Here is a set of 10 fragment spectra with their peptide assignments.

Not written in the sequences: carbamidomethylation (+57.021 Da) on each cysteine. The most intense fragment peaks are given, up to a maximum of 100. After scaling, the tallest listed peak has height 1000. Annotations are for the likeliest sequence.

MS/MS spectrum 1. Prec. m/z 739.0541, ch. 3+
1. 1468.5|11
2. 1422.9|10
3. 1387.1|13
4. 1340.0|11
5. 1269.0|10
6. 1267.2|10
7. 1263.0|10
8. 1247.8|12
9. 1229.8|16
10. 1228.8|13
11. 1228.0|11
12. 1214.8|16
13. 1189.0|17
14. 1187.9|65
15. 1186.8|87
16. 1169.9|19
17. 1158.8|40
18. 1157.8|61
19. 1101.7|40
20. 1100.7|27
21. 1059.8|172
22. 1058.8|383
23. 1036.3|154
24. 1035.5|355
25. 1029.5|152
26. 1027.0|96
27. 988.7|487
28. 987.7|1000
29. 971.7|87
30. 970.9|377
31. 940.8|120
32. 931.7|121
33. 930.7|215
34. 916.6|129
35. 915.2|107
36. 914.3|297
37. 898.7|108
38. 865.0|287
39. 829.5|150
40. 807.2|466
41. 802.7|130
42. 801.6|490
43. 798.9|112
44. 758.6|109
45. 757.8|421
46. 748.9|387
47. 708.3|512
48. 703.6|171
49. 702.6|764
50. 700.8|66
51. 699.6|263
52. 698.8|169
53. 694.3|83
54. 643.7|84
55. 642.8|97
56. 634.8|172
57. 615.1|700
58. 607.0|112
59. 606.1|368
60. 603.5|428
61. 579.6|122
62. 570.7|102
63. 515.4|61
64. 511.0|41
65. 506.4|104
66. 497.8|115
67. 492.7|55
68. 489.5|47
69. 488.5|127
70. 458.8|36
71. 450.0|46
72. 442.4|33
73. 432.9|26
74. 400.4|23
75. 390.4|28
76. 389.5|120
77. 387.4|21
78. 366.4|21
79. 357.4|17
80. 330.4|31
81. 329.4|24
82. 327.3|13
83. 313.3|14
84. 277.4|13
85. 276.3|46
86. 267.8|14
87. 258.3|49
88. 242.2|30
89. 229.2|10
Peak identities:
| m/z | ion |
|---|---|
| 276.3 | y2 |
| 389.5 | y3 |
| 488.5 | y4 |
| 603.5 | y5 |
| 702.6 | y6 |
| 801.6 | y7 |
| 930.7 | y8 |
| 987.7 | y9 |
| 1058.8 | y10 |
| 1186.8 | y11 |
| 694.3 | y13^2 |
| 829.5 | b7 |
| 916.6 | b8 |
| 458.8 | b8^2 |
| 515.4 | b9^2 |
| 1157.8 | b10 |
| 579.6 | b10^2 |
| 1228.8 | b11 |
| 615.1 | b11^2 |
| 708.3 | b13^2 |
| 757.8 | b14^2 |
| 807.2 | b15^2 |
| 914.3 | b17^2 |
| 970.9 | b18^2 |
| 258.3 | y2-H2O |
| 606.1 | b11-H2O^2 |
| 390.4 | y3 iso1 |
| 489.5 | y4 iso1 |
| 703.6 | y6 iso1 |
| 802.7 | y7 iso1 |
| 931.7 | y8 iso1 |
| 988.7 | y9 iso1 |
| 1059.8 | y10 iso1 |
| 1158.8 | b10 iso1 |
| 1187.9 | y11 iso1 |
Ranked matches: {"KQENSELSLQAGEVVDVIEK": "99%"}
Stretches of unproven order: K1-L7, E19-K20

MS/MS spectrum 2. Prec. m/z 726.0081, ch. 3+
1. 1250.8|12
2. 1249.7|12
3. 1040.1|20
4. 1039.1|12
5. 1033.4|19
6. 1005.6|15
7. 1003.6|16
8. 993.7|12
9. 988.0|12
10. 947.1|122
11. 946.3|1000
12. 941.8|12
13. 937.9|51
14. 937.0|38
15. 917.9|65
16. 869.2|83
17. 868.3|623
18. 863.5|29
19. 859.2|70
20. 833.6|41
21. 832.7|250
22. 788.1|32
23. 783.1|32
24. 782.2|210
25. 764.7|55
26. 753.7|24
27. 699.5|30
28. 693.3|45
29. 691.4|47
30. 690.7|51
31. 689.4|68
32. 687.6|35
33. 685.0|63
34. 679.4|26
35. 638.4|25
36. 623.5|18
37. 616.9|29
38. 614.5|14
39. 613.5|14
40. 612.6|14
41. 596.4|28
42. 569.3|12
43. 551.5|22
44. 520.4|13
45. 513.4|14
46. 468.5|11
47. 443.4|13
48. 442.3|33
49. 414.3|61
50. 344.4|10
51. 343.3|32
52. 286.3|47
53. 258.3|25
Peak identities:
| m/z | ion |
|---|---|
| 753.7 | y16^2 |
| 782.2 | y17^2 |
| 832.7 | y18^2 |
| 868.3 | y19^2 |
| 946.3 | y21^2 |
| 693.3 | y22^3 |
| 286.3 | b2 |
| 343.3 | b3 |
| 442.3 | b4 |
| 689.4 | y8-NH3 |
| 937.0 | y21-H2O^2 |
| 596.4 | b6-H2O |
| 863.5 | b18-H2O^2 |
| 258.3 | a2 |
| 443.4 | b4 iso1 |
Ranked matches: {"VWGVATGSSSGLAHCSVSGGDGK": "90%"}
Stretches of unproven order: S8-K23

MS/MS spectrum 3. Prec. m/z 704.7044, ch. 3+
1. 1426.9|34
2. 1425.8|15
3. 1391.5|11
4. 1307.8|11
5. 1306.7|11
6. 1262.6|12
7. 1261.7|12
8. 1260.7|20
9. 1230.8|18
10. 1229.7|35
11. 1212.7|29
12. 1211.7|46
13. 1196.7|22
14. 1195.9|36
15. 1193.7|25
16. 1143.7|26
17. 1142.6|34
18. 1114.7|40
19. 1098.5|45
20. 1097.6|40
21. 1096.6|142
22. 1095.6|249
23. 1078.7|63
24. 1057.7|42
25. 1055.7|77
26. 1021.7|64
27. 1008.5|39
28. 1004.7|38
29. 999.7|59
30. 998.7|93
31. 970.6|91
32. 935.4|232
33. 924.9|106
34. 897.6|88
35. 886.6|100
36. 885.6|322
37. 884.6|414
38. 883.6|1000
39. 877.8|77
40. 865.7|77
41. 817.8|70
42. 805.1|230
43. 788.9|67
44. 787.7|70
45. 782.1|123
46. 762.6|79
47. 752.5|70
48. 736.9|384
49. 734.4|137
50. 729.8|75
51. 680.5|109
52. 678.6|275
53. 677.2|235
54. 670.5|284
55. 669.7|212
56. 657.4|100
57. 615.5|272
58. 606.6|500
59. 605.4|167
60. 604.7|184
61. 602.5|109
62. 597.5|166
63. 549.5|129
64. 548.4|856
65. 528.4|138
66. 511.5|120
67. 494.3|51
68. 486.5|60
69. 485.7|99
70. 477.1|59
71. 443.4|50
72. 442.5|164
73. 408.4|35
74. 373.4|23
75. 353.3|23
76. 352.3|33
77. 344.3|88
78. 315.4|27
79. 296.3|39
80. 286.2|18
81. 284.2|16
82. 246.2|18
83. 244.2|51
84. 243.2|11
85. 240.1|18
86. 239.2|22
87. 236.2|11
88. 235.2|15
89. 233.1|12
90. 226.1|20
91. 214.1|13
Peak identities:
| m/z | ion |
|---|---|
| 244.2 | y2 |
| 315.4 | y3 |
| 344.3 | y7^2 |
| 883.6 | y9 |
| 442.5 | y9^2 |
| 970.6 | y10 |
| 485.7 | y10^2 |
| 1057.7 | y11 |
| 239.2 | b2 |
| 352.3 | b3 |
| 657.4 | b6 |
| 998.7 | b9 |
| 1055.7 | b10 |
| 528.4 | b10^2 |
| 1142.6 | b11 |
| 1229.7 | b12 |
| 615.5 | b12^2 |
| 1425.8 | b14 |
| 935.4 | b19^2 |
| 226.1 | y2-H2O |
| 670.5 | y7-NH3 |
| 605.4 | y13-H2O^2 |
| 1211.7 | b12-H2O |
| 606.6 | b12-H2O^2 |
| 884.6 | y9 iso1 |
| 999.7 | b9 iso1 |
| 1143.7 | b11 iso1 |
| 1212.7 | b12-H2O iso1 |
| 1230.8 | b12 iso1 |
Ranked matches: {"THLAYALDLGSSPVPSSTAPK": "99%"}
Stretches of unproven order: T1-H2, A4-A6, L7-L9, P13-V14, P15-T18, P20-K21

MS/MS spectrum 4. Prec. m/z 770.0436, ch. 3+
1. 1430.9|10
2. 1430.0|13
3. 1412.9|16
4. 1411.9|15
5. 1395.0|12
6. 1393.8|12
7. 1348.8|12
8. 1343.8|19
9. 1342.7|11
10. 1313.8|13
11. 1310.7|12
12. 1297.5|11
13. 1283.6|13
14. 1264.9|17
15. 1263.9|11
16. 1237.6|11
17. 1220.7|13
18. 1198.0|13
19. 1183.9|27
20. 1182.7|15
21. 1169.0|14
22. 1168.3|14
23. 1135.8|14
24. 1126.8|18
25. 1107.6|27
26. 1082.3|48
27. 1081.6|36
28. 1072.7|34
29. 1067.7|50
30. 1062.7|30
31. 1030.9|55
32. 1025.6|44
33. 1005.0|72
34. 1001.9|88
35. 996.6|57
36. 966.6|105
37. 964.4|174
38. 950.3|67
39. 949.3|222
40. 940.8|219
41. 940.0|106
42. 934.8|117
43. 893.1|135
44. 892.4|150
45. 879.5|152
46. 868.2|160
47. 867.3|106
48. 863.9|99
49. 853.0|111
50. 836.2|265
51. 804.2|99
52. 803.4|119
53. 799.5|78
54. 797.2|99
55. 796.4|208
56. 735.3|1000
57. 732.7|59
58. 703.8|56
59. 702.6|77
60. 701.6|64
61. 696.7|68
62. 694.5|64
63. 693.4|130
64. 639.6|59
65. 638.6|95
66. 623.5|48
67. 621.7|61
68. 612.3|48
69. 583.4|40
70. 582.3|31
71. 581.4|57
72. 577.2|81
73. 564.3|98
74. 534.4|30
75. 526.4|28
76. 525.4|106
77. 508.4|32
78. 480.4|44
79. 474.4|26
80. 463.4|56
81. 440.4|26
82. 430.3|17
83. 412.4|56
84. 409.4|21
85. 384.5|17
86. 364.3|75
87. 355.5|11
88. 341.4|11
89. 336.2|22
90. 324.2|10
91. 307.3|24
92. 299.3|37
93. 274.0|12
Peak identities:
| m/z | ion |
|---|---|
| 307.3 | y2 |
| 364.3 | y3 |
| 463.4 | y4 |
| 564.3 | y5 |
| 693.4 | y6 |
| 879.5 | y7 |
| 440.4 | y7^2 |
| 966.6 | y8 |
| 1067.7 | y9 |
| 534.4 | y9^2 |
| 1283.6 | y11 |
| 836.2 | y15^2 |
| 892.4 | y16^2 |
| 949.3 | y17^2 |
| 1062.7 | y19^2 |
| 299.3 | b3 |
| 412.4 | b4 |
| 525.4 | b5 |
| 638.6 | b6 |
| 1025.6 | b10 |
| 1001.9 | b19^2 |
| 1081.6 | b20^2 |
| 940.0 | y17-H2O^2 |
| 996.6 | y18-H2O^2 |
| 508.4 | b5-NH3 |
| 799.5 | b15-H2O^2 |
| 1072.7 | b20-H2O^2 |
| 526.4 | b5 iso1 |
| 694.5 | y6 iso1 |
Ranked matches: {"AINILLEGNSDTTSWETVGCK": "99%"}
Stretches of unproven order: A1-I2, E7-S10, D11-T12

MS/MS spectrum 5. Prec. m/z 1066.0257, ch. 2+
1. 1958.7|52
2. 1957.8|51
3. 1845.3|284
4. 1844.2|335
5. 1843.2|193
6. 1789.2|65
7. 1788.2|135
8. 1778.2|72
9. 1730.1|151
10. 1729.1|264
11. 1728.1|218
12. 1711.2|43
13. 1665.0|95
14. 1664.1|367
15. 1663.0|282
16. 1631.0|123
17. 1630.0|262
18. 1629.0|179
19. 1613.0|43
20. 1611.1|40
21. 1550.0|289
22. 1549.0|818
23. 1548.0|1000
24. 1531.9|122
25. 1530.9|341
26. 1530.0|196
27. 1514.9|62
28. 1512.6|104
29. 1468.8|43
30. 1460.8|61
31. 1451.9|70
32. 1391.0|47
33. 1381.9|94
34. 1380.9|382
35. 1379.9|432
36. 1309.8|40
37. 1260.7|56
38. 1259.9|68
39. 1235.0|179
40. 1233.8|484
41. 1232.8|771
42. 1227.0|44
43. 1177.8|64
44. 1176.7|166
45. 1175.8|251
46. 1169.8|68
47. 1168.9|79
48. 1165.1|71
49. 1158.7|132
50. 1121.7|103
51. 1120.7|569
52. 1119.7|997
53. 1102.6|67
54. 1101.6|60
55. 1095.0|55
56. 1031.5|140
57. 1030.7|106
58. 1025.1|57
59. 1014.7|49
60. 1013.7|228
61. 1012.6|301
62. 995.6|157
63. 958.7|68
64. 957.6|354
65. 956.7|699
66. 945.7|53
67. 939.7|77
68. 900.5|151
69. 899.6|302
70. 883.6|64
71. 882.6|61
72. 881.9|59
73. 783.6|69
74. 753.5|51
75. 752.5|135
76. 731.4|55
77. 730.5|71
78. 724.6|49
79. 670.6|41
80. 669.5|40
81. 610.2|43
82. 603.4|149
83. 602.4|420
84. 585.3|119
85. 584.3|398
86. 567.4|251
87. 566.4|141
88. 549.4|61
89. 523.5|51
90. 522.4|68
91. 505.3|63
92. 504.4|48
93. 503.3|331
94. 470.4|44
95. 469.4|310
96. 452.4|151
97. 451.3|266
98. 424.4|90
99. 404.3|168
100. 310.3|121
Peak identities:
| m/z | ion |
|---|---|
| 1530.0 | y14 |
| 1629.0 | y15 |
| 1843.2 | y17 |
| 503.3 | b4 |
| 602.4 | b5 |
| 1101.6 | y9-NH3 |
| 1512.6 | y14-NH3 |
| 584.3 | b5-H2O |
| 995.6 | b10-H2O |
| 404.3 | y4 or b3 |
| 1728.1 | y16 or b15 |
| 504.4 | b4 iso1 |
| 603.4 | b5 iso1 |
Ranked matches: {"CKDVVAGGPERWQMLAEGK": "90%"}
Stretches of unproven order: C1-K2, D3-V4, A6-K19

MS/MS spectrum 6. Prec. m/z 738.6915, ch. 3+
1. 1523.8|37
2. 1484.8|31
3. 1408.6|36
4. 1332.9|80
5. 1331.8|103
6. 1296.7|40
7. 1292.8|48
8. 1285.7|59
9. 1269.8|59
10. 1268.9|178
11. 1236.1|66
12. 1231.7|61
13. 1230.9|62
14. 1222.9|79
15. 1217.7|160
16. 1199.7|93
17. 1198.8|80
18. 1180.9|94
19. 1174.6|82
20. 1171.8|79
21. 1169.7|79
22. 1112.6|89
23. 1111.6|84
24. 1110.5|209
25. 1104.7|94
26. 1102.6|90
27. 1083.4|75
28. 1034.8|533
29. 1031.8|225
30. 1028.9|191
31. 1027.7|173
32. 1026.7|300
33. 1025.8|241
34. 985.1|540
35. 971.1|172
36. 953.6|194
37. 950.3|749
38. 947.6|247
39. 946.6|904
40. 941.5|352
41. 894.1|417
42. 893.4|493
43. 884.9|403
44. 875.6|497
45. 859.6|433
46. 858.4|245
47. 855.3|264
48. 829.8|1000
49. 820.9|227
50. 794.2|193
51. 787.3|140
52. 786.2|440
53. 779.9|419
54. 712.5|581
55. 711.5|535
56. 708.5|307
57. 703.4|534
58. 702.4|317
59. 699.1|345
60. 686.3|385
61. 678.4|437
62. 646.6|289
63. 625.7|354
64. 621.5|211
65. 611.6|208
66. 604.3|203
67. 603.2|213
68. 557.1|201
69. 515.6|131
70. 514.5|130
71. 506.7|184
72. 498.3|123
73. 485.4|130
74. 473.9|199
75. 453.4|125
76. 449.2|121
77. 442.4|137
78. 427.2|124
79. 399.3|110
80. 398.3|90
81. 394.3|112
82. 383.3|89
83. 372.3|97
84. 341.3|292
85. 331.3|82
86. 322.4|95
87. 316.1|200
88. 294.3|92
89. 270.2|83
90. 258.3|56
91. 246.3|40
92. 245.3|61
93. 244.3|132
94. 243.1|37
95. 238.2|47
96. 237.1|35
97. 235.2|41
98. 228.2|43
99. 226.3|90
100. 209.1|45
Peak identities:
| m/z | ion |
|---|---|
| 859.6 | y7 |
| 946.6 | y8 |
| 473.9 | y8^2 |
| 1102.6 | y10 |
| 1217.7 | y11 |
| 786.2 | y14^2 |
| 829.8 | y15^2 |
| 893.4 | y16^2 |
| 950.3 | y17^2 |
| 316.1 | b3 |
| 1112.6 | b10 |
| 1169.7 | b11 |
| 678.4 | b13^2 |
| 1034.8 | b19^2 |
| 557.1 | b10^2 or b5 |
| 947.6 | y8 iso1 |
Ranked matches: {"DAELQSKPQDGVSNNNEIQK": "99%"}
Stretches of unproven order: D1-E3, K7-Q9, N14-Q19

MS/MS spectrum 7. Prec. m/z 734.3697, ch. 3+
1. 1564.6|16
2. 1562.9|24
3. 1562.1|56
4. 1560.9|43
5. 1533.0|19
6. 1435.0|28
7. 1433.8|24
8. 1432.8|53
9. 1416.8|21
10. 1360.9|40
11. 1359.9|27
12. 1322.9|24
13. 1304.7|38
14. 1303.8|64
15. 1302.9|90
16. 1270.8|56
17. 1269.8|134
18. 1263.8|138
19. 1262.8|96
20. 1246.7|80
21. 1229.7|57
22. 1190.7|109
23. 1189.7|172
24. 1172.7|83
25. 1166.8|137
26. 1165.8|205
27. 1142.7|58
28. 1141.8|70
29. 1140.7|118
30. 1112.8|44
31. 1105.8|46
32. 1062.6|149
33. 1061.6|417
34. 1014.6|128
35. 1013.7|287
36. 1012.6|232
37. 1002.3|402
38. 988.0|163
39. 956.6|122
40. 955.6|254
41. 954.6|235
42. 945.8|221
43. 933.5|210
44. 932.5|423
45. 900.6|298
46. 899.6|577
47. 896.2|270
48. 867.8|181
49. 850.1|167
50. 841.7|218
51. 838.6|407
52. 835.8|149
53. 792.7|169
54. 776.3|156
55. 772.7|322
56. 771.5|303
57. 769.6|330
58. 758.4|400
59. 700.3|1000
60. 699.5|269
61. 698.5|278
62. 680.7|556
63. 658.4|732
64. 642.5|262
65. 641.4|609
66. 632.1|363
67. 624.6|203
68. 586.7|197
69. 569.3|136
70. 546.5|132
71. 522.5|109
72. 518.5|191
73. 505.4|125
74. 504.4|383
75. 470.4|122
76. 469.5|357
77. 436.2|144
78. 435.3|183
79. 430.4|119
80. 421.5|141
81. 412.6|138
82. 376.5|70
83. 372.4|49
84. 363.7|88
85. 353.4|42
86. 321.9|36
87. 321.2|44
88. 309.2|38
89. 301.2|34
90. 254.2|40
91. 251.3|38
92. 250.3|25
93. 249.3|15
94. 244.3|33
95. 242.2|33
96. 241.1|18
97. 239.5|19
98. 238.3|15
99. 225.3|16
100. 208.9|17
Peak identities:
| m/z | ion |
|---|---|
| 504.4 | y4 |
| 641.4 | y5 |
| 769.6 | y6 |
| 932.5 | y7 |
| 1061.6 | y8 |
| 1189.7 | y9 |
| 1302.9 | y10 |
| 435.3 | y10^3 |
| 772.7 | y12^2 |
| 244.3 | b2 |
| 301.2 | b3 |
| 430.4 | b4 |
| 658.4 | b6 |
| 771.5 | b7 |
| 899.6 | b8 |
| 1012.6 | b9 |
| 1140.7 | b10 |
| 1269.8 | b11 |
| 1432.8 | b12 |
| 1560.9 | b13 |
| 505.4 | y4 iso1 |
| 642.5 | y5 iso1 |
| 900.6 | b8 iso1 |
| 933.5 | y7 iso1 |
| 1062.6 | y8 iso1 |
| 1141.8 | b10 iso1 |
| 1190.7 | y9 iso1 |
| 1270.8 | b11 iso1 |
| 1303.8 | y10 iso1 |
| 1433.8 | b12 iso1 |
Ranked matches: {"SRGELDLQLQEYQHSLER": "99%"}
Stretches of unproven order: S1-R2, L5-D6, S15-R18

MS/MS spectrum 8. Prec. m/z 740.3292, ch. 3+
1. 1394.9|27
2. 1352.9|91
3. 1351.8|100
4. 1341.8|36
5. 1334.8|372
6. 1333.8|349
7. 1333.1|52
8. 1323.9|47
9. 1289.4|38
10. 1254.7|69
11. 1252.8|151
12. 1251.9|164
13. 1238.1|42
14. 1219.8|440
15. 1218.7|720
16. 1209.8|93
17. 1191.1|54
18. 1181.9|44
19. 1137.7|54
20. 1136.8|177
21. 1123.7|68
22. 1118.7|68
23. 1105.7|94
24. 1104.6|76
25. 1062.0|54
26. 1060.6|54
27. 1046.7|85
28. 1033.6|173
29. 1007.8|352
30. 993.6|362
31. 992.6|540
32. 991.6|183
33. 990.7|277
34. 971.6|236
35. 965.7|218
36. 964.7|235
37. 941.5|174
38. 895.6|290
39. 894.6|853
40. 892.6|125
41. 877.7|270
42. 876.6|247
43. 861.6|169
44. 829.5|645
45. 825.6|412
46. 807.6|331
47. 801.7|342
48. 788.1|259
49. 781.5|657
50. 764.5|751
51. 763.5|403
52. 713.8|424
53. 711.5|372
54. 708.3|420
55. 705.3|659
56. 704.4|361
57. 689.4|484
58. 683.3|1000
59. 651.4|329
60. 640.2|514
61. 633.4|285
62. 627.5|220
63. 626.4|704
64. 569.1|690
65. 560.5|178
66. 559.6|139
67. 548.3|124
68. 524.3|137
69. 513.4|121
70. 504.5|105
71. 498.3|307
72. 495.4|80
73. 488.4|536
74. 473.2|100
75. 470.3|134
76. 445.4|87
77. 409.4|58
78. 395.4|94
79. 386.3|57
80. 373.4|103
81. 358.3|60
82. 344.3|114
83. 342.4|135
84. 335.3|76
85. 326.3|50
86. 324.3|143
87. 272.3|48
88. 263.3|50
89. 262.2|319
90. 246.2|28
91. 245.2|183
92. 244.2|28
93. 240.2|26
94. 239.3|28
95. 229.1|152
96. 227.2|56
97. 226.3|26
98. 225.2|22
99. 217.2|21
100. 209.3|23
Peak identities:
| m/z | ion |
|---|---|
| 272.3 | y2 |
| 498.3 | y4 |
| 941.5 | y9 |
| 373.4 | b4 |
| 470.3 | b5 |
| 763.5 | b8 |
| 892.6 | b9 |
| 504.5 | b10^2 |
| 1136.8 | b11 |
| 569.1 | b11^2 |
| 640.2 | b13^2 |
| 861.6 | b18^2 |
| 1137.7 | b11 iso1 |
Ranked matches: {"GDEAPVPPEDEAAAGAEDEPPR": "90%"}
Stretches of unproven order: G1-A4, V6-P8, A14-D18, E19-P20, P21-R22

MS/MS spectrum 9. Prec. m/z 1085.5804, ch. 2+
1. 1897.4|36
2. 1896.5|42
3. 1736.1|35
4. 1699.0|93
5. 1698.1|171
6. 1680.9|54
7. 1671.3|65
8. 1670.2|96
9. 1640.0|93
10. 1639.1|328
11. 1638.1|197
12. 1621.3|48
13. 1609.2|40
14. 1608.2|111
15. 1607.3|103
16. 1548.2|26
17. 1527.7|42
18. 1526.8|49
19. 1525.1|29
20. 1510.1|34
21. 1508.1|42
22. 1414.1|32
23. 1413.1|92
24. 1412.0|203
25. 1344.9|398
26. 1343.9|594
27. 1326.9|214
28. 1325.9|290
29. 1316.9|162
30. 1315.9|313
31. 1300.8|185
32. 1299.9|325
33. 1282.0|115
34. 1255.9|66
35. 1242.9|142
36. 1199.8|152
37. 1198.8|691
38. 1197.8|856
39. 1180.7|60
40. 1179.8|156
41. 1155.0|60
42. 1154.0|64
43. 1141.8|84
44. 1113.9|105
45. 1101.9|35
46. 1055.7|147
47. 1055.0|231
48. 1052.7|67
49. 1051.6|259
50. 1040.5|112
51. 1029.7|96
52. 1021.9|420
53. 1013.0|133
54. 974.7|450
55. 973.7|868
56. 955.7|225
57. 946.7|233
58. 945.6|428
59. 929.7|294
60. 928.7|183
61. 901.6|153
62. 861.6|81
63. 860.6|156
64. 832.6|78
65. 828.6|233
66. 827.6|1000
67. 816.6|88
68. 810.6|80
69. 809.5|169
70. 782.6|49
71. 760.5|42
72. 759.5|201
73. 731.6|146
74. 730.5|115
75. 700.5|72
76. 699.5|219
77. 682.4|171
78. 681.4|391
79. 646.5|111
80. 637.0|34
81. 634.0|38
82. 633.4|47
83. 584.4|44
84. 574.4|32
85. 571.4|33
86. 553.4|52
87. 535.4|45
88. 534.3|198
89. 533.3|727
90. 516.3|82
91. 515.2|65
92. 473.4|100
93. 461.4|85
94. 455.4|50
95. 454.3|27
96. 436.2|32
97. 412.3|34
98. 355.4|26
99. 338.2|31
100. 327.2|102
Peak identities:
| m/z | ion |
|---|---|
| 473.4 | y4 |
| 633.4 | y5 |
| 730.5 | y6 |
| 827.6 | y7 |
| 928.7 | y8 |
| 1029.7 | y9 |
| 1197.8 | y11 |
| 1412.0 | y13 |
| 1525.1 | y14 |
| 1638.1 | y15 |
| 533.3 | b5 |
| 646.5 | b6 |
| 759.5 | b7 |
| 860.6 | b8 |
| 973.7 | b9 |
| 1141.8 | b11 |
| 1242.9 | b12 |
| 1343.9 | b13 |
| 1698.1 | b16 |
| 455.4 | y4-H2O |
| 809.5 | y7-H2O |
| 1179.8 | y11-H2O |
| 1508.1 | y14-NH3 |
| 1736.1 | y16-NH3 |
| 515.2 | b5-H2O |
| 516.3 | b5-NH3 |
| 955.7 | b9-H2O |
| 1680.9 | b16-NH3 |
| 731.6 | a7 |
| 832.6 | a8 |
| 945.6 | a9 |
| 534.3 | b5 iso1 |
| 760.5 | b7 iso1 |
| 810.6 | y7-H2O iso1 |
| 828.6 | y7 iso1 |
| 861.6 | b8 iso1 |
| 974.7 | b9 iso1 |
| 1198.8 | y11 iso1 |
| 1344.9 | b13 iso1 |
| 1413.1 | y13 iso1 |
| 1699.0 | b16 iso1 |
Ranked matches: {"RSSSDLITLPATTPPCPTKK": "99%"}
Stretches of unproven order: R1-D5, P10-A11, P17-K20

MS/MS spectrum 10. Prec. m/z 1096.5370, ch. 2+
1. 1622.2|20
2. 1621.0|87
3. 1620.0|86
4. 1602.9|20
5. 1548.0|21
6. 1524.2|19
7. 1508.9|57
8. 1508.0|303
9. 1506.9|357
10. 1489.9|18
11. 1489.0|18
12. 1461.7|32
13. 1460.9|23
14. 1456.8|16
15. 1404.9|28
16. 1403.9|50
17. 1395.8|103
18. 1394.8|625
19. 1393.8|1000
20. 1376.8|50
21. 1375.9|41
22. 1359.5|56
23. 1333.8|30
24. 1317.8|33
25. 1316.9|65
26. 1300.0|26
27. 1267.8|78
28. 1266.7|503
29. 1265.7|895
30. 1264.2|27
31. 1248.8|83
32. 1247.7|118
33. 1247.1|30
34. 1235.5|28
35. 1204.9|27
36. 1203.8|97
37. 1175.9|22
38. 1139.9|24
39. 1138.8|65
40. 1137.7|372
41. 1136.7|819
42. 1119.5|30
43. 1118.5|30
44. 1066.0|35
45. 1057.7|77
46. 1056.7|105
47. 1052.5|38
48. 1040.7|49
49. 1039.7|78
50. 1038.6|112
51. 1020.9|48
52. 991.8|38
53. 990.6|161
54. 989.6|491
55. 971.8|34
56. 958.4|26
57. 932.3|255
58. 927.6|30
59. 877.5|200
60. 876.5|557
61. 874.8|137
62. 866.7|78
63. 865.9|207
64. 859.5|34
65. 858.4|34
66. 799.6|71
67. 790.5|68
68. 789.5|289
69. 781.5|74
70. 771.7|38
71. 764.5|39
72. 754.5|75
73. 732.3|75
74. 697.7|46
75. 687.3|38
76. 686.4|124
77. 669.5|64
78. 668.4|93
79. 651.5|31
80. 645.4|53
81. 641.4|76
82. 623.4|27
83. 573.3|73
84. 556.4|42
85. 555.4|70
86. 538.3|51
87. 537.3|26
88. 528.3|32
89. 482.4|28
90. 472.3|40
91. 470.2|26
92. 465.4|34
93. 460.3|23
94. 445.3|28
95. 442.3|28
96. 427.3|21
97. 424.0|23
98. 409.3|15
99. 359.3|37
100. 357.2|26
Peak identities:
| m/z | ion |
|---|---|
| 482.4 | y3 |
| 645.4 | y4 |
| 732.3 | y5 |
| 789.5 | y6 |
| 876.5 | y7 |
| 989.6 | y8 |
| 1136.7 | y9 |
| 1265.7 | y10 |
| 1393.8 | y11 |
| 1506.9 | y12 |
| 1620.0 | y13 |
| 874.8 | y14^2 |
| 932.3 | y15^2 |
| 445.3 | b4 |
| 573.3 | b5 |
| 686.4 | b6 |
| 799.6 | b7 |
| 927.6 | b8 |
| 1056.7 | b9 |
| 1203.8 | b10 |
| 1316.9 | b11 |
| 1403.9 | b12 |
| 1460.9 | b13 |
| 1548.0 | b14 |
| 465.4 | y3-NH3 |
| 858.4 | y7-H2O |
| 859.5 | y7-NH3 |
| 1118.5 | y9-H2O |
| 1247.7 | y10-H2O |
| 1376.8 | y11-NH3 |
| 1489.0 | y12-H2O |
| 1602.9 | y13-NH3 |
| 427.3 | b4-H2O |
| 555.4 | b5-H2O |
| 668.4 | b6-H2O |
| 781.5 | b7-H2O |
| 1038.6 | b9-H2O |
| 687.3 | b6 iso1 |
| 790.5 | y6 iso1 |
| 877.5 | y7 iso1 |
| 990.6 | y8 iso1 |
| 1057.7 | b9 iso1 |
| 1137.7 | y9 iso1 |
| 1204.9 | b10 iso1 |
| 1248.8 | y10-H2O iso1 |
| 1266.7 | y10 iso1 |
| 1317.8 | b11 iso1 |
| 1394.8 | y11 iso1 |
| 1404.9 | b12 iso1 |
| 1508.0 | y12 iso1 |
| 1621.0 | y13 iso1 |
Ranked matches: {"LTDDQLIKEFLSGSYCFR": "99%"}
Stretches of unproven order: L1-D3, C16-R18

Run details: Sample source (organism): Homo sapiens. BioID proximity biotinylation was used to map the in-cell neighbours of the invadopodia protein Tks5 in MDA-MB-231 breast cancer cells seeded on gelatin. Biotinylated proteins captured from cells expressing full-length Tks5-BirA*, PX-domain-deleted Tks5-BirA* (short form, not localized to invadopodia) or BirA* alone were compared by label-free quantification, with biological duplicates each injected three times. The protease here was trypsin. The measurements were made on LTQ Orbitrap Velos. Fragments were measured at unit resolution, so match them within 0.5 m/z.